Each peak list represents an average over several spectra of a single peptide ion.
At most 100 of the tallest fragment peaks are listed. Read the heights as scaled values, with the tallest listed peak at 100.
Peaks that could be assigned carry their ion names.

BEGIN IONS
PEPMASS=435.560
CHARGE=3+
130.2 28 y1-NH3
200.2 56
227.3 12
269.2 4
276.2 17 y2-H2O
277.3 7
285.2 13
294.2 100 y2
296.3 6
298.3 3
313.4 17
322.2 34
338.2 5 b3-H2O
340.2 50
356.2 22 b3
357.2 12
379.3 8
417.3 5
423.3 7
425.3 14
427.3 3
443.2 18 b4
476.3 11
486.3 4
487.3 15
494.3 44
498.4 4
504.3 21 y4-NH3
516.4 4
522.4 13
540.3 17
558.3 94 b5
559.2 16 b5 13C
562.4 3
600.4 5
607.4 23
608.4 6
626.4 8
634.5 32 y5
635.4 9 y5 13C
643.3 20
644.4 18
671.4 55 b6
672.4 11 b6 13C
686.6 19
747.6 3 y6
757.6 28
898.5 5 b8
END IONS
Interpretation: AM(ox)HSDILNIFK
Confidence: confident, 99%
Modified residues: oxidation on M2
Calculated mass: 1303.6595 Da
Intensity explained: 47%

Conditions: Sample source (organism): Zea mays. These are HCD spectra. Fragment masses are of low resolution, good to about 0.5 m/z.